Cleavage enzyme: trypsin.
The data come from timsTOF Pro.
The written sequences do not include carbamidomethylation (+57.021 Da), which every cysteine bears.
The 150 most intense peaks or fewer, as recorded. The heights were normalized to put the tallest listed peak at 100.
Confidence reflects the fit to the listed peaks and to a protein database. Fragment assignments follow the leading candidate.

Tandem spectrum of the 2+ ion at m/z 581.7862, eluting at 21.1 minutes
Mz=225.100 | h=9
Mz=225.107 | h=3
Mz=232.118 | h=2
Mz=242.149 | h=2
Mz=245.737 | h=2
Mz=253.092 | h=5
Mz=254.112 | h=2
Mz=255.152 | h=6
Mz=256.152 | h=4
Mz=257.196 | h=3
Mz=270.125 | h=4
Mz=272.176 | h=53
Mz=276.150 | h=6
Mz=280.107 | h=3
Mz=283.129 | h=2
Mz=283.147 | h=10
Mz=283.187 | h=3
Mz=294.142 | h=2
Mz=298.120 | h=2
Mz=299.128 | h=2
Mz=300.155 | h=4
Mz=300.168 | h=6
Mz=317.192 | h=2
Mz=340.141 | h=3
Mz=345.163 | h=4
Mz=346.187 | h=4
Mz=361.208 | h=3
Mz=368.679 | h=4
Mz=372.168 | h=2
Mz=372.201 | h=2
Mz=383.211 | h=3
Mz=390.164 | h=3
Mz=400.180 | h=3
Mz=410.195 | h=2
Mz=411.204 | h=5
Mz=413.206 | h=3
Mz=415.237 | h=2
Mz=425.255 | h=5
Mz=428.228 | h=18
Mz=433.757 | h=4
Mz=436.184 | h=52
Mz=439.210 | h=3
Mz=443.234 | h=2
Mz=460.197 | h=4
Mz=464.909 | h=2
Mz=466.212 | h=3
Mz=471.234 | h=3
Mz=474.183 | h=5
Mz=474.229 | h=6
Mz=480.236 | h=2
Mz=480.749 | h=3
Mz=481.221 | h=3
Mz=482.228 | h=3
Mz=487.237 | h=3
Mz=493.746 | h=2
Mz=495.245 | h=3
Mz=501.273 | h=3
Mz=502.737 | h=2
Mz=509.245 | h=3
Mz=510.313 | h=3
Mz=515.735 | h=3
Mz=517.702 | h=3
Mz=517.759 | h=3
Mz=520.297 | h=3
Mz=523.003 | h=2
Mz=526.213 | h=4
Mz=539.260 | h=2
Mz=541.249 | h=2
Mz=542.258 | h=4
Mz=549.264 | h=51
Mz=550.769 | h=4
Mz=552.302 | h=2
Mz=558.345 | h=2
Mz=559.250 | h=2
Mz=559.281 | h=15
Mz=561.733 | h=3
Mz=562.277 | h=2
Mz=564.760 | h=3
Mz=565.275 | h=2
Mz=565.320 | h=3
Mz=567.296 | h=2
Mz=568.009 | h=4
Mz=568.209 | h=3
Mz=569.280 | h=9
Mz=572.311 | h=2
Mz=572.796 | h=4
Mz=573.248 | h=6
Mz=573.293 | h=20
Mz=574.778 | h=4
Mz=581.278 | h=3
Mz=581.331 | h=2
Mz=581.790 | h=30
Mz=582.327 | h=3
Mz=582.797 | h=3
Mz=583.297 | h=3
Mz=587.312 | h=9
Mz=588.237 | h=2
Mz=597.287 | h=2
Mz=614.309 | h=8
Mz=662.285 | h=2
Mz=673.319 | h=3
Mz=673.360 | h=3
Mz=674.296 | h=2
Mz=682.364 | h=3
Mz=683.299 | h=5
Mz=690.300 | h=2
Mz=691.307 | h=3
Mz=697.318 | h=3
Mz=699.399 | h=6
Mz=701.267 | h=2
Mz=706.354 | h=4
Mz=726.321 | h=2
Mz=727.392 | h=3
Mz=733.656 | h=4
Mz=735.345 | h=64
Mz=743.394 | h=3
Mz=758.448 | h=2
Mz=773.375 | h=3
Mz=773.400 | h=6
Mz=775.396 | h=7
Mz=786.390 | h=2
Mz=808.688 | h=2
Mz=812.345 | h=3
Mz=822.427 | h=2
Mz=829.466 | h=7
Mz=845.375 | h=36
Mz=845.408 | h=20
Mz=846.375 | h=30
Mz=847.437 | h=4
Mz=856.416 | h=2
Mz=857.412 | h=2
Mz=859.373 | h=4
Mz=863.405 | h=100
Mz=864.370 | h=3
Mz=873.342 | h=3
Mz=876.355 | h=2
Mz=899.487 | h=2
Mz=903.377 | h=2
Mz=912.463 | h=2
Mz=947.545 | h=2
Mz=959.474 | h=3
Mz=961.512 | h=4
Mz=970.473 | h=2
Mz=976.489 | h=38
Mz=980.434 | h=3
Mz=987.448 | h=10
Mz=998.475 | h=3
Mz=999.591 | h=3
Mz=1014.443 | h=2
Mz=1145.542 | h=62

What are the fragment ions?
y2 +EK = 276.150 | y3 +C = 436.184 | y4 +L = 549.264 | y5 +W = 735.345 | y6 +Q = 863.405 | y7 +L = 976.489 | b2 +WL = 300.168 | b3 +Q = 428.228 | b4 +W = 614.309 | b5 +L = 727.392 | y7-NH3 = 959.474 | y7-NH3²⁺ = 480.236 | b3-NH3 = 411.204 | b4-NH3 = 597.287 | a2 = 272.176 | a5 = 699.399 | p²⁺ = 581.790 | internal LQ = 242.149 | internal WLC = 460.197

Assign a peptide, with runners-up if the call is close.
WLQWLCEK - confident, 99%

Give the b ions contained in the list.
b2, b3, b4 and b5.

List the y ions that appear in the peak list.
y2, y3, y4, y5, y6 and y7.

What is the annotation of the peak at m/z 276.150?
That peak, m/z 276.150, is y2: the last 2 residues (EK), charge 1+.